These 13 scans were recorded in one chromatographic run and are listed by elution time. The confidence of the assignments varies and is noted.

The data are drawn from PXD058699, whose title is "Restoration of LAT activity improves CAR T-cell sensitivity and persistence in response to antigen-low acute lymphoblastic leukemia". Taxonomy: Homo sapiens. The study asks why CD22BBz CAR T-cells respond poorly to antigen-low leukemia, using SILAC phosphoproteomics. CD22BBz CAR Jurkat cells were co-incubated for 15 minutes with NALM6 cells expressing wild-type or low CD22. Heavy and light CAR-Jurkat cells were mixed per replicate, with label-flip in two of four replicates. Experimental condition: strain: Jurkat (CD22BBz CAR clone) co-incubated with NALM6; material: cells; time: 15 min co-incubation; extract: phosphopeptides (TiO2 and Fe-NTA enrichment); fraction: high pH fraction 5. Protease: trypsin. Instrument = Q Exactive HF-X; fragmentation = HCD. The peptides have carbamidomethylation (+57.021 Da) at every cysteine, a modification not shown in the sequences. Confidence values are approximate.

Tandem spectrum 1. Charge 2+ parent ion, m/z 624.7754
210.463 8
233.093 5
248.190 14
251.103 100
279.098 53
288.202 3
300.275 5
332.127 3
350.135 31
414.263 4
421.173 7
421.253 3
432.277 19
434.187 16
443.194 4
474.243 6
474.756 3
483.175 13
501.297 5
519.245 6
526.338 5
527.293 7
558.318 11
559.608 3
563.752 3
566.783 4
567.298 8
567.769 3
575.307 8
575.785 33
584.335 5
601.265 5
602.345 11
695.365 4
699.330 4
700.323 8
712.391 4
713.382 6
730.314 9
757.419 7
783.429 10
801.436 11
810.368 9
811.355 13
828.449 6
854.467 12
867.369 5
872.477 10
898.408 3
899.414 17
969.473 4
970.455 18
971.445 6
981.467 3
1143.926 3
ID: DYAAQTS(ph)PSPK(+4), probability 0.95
Bond coverage: 6 of 10
Protein: ATP synthase F(1) complex subunit beta, mitochondrial (ATP5F1B, P06576)
Neutral mass: 1247.536 Da
What each peak is: 248.19 [y2], 251.10 [a2], 279.10 [b2], 332.13 [b3-H2O], 350.14 [b3], 414.26 [y4-H2O], 421.17 [b4], 432.28 [y4], 501.30 [y5-H3PO4], 575.79 [precursor-H3PO4++], 602.35 [y6-H3PO4], 700.32 [y6], 801.44 [y8-H3PO4], 810.37 [y7-H2O], 811.36 [y7-NH3], 872.48 [y9-H3PO4], 899.41 [y8], 970.46 [y9]

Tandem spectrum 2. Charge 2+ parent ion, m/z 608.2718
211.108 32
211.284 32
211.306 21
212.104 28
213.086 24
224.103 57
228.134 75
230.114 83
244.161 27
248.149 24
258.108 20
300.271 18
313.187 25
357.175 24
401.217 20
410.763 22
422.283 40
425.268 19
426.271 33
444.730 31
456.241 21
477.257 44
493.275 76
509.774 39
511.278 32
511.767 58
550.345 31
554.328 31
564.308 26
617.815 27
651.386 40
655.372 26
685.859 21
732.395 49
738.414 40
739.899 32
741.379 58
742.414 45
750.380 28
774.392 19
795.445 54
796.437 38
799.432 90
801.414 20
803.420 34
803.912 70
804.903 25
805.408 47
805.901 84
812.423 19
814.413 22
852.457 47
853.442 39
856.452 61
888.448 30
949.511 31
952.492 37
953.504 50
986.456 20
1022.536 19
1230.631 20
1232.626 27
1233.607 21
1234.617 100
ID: TQSS(ph)PAAPGGMK(+4), probability 0.75 / something unlisted, probability 0.25
Neutral mass: 1214.529 Da
What each peak is: 212.10 [b2-H2O], 213.09 [b2-NH3], 230.11 [b2], 401.22 [y9-H3PO4++], 444.73 [y10-H3PO4++], 493.28 [y5], 564.31 [y6], 732.40 [y8], 801.41 [y9-H3PO4], 888.45 [y10-H3PO4]

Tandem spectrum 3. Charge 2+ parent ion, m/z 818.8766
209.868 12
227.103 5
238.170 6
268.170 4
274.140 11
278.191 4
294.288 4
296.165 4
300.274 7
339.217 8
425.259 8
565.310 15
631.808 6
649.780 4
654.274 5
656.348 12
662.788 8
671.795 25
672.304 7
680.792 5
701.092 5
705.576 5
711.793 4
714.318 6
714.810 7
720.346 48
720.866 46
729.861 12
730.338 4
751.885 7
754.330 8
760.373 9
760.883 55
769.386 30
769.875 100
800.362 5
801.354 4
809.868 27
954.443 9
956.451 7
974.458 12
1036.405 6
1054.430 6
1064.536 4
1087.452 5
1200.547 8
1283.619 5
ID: ENS(ph)R(+6)PDSSLPETSK(+4), probability 0.55 / ENSR(+6)PDS(ph)SLPETSK(+4), probability 0.05 / something unlisted, probability 0.40
Neutral mass: 1635.739 Da
What each peak is for the first candidate: 238.17 [y2], 339.22 [y3], 565.31 [y5], 649.78 [b11++], 769.88 [precursor-H3PO4++], 809.87 [precursor-H2O++], 974.46 [b9-H3PO4], 1054.43 [b9-H2O], 1064.54 [y10], 1200.55 [b11-H3PO4]

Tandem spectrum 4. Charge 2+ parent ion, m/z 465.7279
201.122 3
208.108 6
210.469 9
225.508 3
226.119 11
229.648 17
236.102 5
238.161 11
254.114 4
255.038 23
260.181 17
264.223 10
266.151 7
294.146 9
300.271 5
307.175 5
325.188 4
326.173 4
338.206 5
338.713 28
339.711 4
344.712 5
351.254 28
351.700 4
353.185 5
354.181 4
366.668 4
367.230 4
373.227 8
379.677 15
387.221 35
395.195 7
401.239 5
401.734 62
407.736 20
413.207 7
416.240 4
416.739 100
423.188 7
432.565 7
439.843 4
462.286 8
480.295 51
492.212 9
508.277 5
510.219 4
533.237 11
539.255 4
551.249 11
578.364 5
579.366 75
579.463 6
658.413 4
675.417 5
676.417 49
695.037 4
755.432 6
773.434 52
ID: SS(ph)PVESLK(+4), probability 0.85 / S(ph)SPVESLK(+4), probability 0.15
Bond coverage: 5 of 7
Protein: Eukaryotic translation initiation factor 4E transporter (EIF4ENIF1, Q9NRA8)
Neutral mass: 929.441 Da
What each peak is for the first candidate: 201.12 [internal-SL], 254.11 [b3-H3PO4], 255.04 [b2], 264.22 [y2], 326.17 [internal-PVE], 338.71 [y6++], 351.25 [y3], 353.19 [b4-H3PO4], 373.23 [y7-H3PO4++], 413.21 [y7-H2O++], 416.74 [precursor-H3PO4++], 462.29 [y4-H2O], 480.30 [y4], 579.37 [y5], 658.41 [y6-H2O], 676.42 [y6]

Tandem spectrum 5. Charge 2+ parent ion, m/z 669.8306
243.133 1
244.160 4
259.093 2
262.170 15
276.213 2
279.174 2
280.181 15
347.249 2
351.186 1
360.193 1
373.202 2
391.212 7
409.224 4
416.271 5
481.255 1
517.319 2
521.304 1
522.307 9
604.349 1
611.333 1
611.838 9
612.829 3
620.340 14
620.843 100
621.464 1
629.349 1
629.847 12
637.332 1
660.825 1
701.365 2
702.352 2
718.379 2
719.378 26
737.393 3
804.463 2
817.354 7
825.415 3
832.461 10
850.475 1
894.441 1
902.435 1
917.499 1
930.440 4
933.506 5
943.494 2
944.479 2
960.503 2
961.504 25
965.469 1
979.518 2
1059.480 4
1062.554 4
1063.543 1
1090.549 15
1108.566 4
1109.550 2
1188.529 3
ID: R(+6)LAS(ph)TSDIEEK(+4), probability 0.95
Bond coverage: 8 of 10
Protein: Protein phosphatase 1 regulatory subunit 12A (PPP1R12A, O14974)
Neutral mass: 1337.647 Da
What each peak is: 243.13 [internal-IE], 259.09 [internal-EE], 262.17 [y2-H2O], 276.21 [b2], 280.18 [y2], 347.25 [b3], 360.19 [b7-H3PO4++], 391.21 [y3-H2O], 409.22 [y3], 416.27 [b4-H3PO4], 481.26 [b9-H3PO4++], 517.32 [b5-H3PO4], 522.31 [y4], 604.35 [b6-H3PO4], 620.84 [precursor-H3PO4++], 637.33 [y5], 660.83 [precursor-H2O++], 719.38 [b7-H3PO4], 817.35 [b7], 825.42 [y7], 832.46 [b8-H3PO4], 894.44 [y8-H3PO4], 930.44 [b8], 961.50 [b9-H3PO4], 965.47 [y9-H3PO4], 1059.48 [b9], 1090.55 [b10-H3PO4], 1188.53 [b10]

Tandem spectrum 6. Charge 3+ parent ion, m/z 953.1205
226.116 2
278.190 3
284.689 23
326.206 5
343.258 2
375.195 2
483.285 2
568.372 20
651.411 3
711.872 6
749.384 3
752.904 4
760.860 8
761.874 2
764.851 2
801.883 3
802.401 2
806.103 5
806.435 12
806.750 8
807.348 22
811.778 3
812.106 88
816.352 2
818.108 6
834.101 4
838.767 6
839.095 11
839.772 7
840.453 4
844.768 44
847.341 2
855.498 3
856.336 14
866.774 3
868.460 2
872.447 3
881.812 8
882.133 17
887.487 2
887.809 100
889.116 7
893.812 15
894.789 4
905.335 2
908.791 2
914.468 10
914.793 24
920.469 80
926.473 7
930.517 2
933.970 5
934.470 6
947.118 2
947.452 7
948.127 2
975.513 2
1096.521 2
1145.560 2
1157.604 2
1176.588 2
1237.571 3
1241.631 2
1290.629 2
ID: SGT(ph)PPR(+6)QGSITSPQANEQSVT(ph)PQR(+6)R(+6), probability 0.45 / S(ph)GTPPR(+6)QGSITSPQANEQSVT(ph)PQR(+6)R(+6), probability 0.40 / something unlisted, probability 0.15
Protein: Serine/arginine repetitive matrix protein 2 (SRRM2, Q9UQ35)
Neutral mass: 2856.340 Da
What each peak is for the first candidate: 284.69 [y4++], 326.21 [y5-H3PO4++], 343.26 [y2], 375.20 [y5++], 483.29 [y8-H3PO4++], 568.37 [y4], 651.41 [y5-H3PO4], 749.38 [y5], 752.90 [y13-H3PO4++], 801.88 [y13++], 844.77 [y22+++], 920.47 [precursor-H3PO4+++], 947.12 [precursor-H2O+++], 947.45 [precursor-NH3+++], 975.51 [y18-H3PO4++], 1096.52 [b21-H3PO4++], 1157.60 [b12-H3PO4], 1237.57 [b12-H2O]

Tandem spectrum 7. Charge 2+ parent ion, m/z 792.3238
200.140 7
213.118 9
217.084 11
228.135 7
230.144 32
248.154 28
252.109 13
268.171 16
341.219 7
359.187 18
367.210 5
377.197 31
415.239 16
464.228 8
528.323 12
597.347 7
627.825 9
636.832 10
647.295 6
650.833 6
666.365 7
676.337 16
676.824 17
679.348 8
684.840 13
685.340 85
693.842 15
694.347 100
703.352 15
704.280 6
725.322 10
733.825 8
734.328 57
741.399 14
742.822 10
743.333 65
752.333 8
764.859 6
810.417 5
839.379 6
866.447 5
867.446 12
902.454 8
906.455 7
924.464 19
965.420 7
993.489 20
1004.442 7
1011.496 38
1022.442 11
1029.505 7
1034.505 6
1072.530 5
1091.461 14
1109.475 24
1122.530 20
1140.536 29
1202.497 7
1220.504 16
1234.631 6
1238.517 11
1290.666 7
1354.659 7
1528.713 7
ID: DK(+4)ESGGS(ph)GSS(ph)LFSR(+6), probability 0.90 / DK(+4)ESGGS(ph)GS(ph)SLFSR(+6), probability 0.10
Bond coverage: 7 of 13
Protein: Monocarboxylate transporter 10 (SLC16A10, Q8TF71)
Neutral mass: 1582.633 Da
What each peak is for the first candidate: 230.14 [b2-H2O], 248.15 [b2], 268.17 [y2], 359.19 [b3-H2O], 377.20 [b3], 415.24 [y3], 464.23 [b4], 528.32 [y4], 597.35 [y5-H3PO4], 647.30 [b7-H3PO4], 741.40 [y7-H3PO4], 743.33 [precursor-H3PO4++], 839.38 [y7], 965.42 [y9-H3PO4], 1022.44 [y10-H3PO4], 1109.48 [y11-H3PO4], 1238.52 [y12-H3PO4]

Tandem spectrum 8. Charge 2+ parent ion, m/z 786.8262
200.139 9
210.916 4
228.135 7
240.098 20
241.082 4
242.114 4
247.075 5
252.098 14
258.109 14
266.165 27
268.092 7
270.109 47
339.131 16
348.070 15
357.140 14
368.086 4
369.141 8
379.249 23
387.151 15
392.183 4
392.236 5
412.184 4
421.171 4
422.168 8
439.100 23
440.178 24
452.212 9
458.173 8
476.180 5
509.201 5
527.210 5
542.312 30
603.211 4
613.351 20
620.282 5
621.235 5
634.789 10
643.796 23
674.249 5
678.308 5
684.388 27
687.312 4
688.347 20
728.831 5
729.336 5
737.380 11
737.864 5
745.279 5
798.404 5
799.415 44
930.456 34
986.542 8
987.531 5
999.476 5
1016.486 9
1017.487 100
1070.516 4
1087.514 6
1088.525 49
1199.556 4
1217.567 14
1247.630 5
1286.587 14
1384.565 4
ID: TSS(ph)EASMDAAYLDK(+4), probability 0.98
Bond coverage: 11 of 13
Protein: ORC ubiquitin ligase 1 (OBI1, Q5W0B1)
Neutral mass: 1571.638 Da
What each peak is: 247.08 [internal-MD], 258.11 [b3-H3PO4], 266.17 [y2], 368.09 [internal-S(ph)EA], 379.25 [y3], 387.15 [b4-H3PO4], 392.18 [internal-YLD], 421.17 [internal-DAAY], 542.31 [y4], 613.35 [y5], 643.80 [y12-H3PO4++], 684.39 [y6], 687.31 [y13-H3PO4++], 799.42 [y7], 930.46 [y8], 999.48 [y9-H2O], 1017.49 [y9], 1070.52 [y10-H2O], 1088.53 [y10], 1199.56 [y11-H2O], 1217.57 [y11], 1286.59 [y12-H3PO4], 1384.57 [y12]

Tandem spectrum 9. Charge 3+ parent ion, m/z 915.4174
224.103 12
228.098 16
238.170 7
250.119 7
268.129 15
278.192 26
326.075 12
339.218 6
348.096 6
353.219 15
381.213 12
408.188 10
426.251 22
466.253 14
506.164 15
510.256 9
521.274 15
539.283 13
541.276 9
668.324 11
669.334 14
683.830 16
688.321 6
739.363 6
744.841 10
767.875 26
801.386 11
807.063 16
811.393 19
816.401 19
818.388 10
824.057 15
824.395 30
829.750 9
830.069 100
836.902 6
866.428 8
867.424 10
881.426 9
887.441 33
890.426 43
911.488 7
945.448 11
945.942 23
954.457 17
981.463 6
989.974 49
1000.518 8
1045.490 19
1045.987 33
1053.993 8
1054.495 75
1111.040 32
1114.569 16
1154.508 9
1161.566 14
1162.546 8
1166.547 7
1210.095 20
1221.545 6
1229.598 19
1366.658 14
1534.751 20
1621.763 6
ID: SAS(ph)PTIEAQGTSPAHDNIAFQDSTSK(+4), probability 0.60 / S(ph)ASPTIEAQGTSPAHDNIAFQDSTSK(+4), probability 0.40
Protein: Inositol 1,4,5-triphosphate receptor associated 2 (IRAG2, Q12912)
Neutral mass: 2743.230 Da
What each peak is for the first candidate: 228.10 [b3-H3PO4], 238.17 [y2], 326.08 [b3], 339.22 [y3], 426.25 [y4], 506.16 [b5-H2O], 539.28 [b6-H3PO4], 541.28 [y5], 668.32 [b7-H3PO4], 669.33 [y6], 683.83 [y12++], 739.36 [b8-H3PO4], 767.88 [y14++], 807.06 [y23+++], 811.39 [y15++], 816.40 [y7], 867.42 [b9-H3PO4], 881.43 [y17-H2O++], 887.44 [y8], 890.43 [y17++], 945.45 [y18-H2O++], 945.94 [y18-NH3++], 954.46 [y18++], 981.46 [y19-NH3++], 989.97 [y19++], 1000.52 [y9], 1045.49 [y20-H2O++], 1045.99 [y20-NH3++], 1054.50 [y20++], 1111.04 [y21++], 1114.57 [y10], 1161.57 [y22++], 1210.10 [y23++], 1229.60 [y11], 1366.66 [y12], 1534.75 [y14], 1621.76 [y15]

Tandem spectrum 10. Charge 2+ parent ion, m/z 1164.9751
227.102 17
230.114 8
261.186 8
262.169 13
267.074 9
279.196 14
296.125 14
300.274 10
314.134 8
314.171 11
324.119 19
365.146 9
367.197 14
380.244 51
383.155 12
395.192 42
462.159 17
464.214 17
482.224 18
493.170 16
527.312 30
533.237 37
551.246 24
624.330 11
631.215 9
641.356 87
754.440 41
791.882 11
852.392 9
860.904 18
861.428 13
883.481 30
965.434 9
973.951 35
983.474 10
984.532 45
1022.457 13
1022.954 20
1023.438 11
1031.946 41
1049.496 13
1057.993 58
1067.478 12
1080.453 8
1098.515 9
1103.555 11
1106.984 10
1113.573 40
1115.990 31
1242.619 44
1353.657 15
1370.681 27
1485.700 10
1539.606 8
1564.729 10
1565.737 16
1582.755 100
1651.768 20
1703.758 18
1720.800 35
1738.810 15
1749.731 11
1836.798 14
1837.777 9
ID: VS(ph)PESS(ph)PDQEETEINFTQK(+4), probability 0.99
Bond coverage: 14 of 18
Protein: E3 ubiquitin-protein ligase RNF168 (RNF168, Q8IYW5)
Neutral mass: 2327.936 Da
What each peak is: 227.10 [internal-PE], 230.11 [internal-TQ], 261.19 [y2-H2O], 262.17 [y2-NH3], 267.07 [b2], 279.20 [y2], 296.13 [internal-PES-H2O], 314.13 [internal-PES], 380.24 [y3], 395.19 [b4-H3PO4], 482.22 [b5-H3PO4], 493.17 [b4], 527.31 [y4], 624.33 [y5-NH3], 641.36 [y5], 754.44 [y6], 791.88 [y13++], 883.48 [y7], 984.53 [y8], 1023.44 [y17-NH3++], 1031.95 [y17++], 1113.57 [y9], 1115.99 [precursor-H3PO4++], 1242.62 [y10], 1353.66 [y11-NH3], 1370.68 [y11], 1485.70 [y12], 1564.73 [y13-H2O], 1565.74 [y13-NH3], 1582.76 [y13], 1651.77 [y14-H3PO4], 1738.81 [y15-H3PO4], 1836.80 [y15]

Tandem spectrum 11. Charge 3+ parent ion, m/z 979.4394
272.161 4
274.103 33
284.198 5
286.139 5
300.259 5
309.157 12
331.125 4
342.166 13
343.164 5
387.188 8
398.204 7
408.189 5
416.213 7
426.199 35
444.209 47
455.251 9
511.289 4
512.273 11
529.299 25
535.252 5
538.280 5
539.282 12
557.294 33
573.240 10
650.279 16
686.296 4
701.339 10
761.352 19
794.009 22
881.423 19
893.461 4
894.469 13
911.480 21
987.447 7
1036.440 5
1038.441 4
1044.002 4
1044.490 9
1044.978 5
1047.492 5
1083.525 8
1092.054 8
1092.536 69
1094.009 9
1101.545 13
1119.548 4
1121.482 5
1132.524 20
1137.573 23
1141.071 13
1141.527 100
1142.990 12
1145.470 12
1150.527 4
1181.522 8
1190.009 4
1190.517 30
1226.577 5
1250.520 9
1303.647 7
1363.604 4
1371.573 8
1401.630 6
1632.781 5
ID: TGDLGIPPNPEDR(+6)S(ph)PS(ph)PEPIYNSEGK(+4), probability 0.90
Bond coverage: 10 of 25
Protein: Splicing factor 1 (SF1, Q15637)
Neutral mass: 2935.296 Da
What each peak is: 274.10 [b3], 284.20 [internal-LGI], 286.14 [internal-GDL], 309.16 [internal-PPN], 331.13 [internal-NSE], 342.17 [y6-H2O++], 343.16 [internal-GDLG], 387.19 [b4], 416.21 [a5], 426.20 [b5-H2O], 444.21 [b5], 529.30 [a6], 535.25 [internal-PPNPE], 538.28 [y5], 539.28 [b6-H2O], 557.29 [b6], 650.28 [internal-PPNPED], 701.34 [y6], 893.46 [y8-H2O], 911.48 [y8], 987.45 [y17-H3PO4++], 1036.44 [y17++], 1119.55 [y10-H2O], 1137.57 [y10], 1141.53 [y20-H3PO4++], 1181.52 [y20-H2O++], 1190.52 [y20++], 1226.58 [y22-H3PO4++], 1303.65 [y12-H3PO4], 1401.63 [y12], 1632.78 [y14-H3PO4]

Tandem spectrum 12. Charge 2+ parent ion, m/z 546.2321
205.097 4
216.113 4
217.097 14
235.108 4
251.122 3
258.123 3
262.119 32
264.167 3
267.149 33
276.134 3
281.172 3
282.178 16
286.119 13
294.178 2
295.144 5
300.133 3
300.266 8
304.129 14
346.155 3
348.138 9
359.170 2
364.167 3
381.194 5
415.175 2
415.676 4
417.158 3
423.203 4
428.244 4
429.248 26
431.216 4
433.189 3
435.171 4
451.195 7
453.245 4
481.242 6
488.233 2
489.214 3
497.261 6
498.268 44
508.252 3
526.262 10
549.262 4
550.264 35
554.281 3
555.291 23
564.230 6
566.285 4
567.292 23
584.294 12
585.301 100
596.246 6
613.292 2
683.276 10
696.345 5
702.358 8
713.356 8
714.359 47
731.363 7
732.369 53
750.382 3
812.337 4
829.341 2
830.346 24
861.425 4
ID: GGFFSS(ph)FMK(+4), probability 0.99
Bond coverage: 6 of 8
Protein: Tyrosine-protein kinase ABL2 (ABL2, P42684)
Neutral mass: 1090.450 Da
What each peak is: 205.10 [internal-GF], 217.10 [internal-FS-H2O], 235.11 [internal-FS], 262.12 [b3], 264.17 [y2-H2O], 267.15 [internal-FF-CO], 282.18 [y2], 295.14 [internal-FF], 415.68 [y6++], 429.25 [y3], 489.21 [y7++], 498.27 [y4-H3PO4], 585.30 [y5-H3PO4], 596.25 [y4], 683.28 [y5], 732.37 [y6-H3PO4], 812.34 [y6-H2O], 830.35 [y6]

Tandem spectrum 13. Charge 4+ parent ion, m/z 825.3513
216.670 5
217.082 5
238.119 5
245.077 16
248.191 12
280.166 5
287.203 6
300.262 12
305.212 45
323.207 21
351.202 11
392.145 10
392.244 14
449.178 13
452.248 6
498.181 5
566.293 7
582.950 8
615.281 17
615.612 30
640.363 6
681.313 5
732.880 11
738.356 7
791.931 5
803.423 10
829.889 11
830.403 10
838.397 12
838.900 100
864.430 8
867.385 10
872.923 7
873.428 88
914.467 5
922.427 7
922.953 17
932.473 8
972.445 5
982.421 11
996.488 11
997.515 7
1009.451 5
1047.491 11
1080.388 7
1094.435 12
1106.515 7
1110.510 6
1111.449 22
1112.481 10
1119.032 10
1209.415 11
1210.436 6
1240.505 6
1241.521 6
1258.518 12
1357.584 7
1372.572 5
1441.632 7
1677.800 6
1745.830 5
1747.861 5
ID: AS(ph)PITNDGEDEFVPS(ph)DGLDK(+4)DEYTFSPGK(+4), probability 0.98
Bond coverage: 11 of 28
Protein: DNA topoisomerase 2-beta (TOP2B, Q02880)
Neutral mass: 3297.376 Da
What each peak is: 217.08 [internal-ED-CO], 238.12 [b3-H3PO4], 245.08 [internal-ED], 287.20 [y3-H2O], 305.21 [y3], 351.20 [b4-H3PO4], 392.15 [internal-DEF], 392.24 [y4], 449.18 [b4], 452.25 [b5-H3PO4], 566.29 [b6-H3PO4], 615.28 [y16+++], 615.61 [y16+++ M+1], 640.36 [y6], 681.31 [b7-H3PO4], 732.88 [y13++], 738.36 [b8-H3PO4], 803.42 [y7], 867.39 [b9-H3PO4], 873.43 [y16-H3PO4++], 914.47 [y8-H2O], 922.43 [y16++], 922.95 [y17-H3PO4++], 932.47 [y8], 982.42 [b10-H3PO4], 996.49 [y18-H3PO4++], 1047.49 [y9], 1080.39 [b10], 1111.45 [b11-H3PO4], 1209.42 [b11], 1258.52 [b12-H3PO4], 1357.58 [b13-H3PO4], 1745.83 [y16-H3PO4]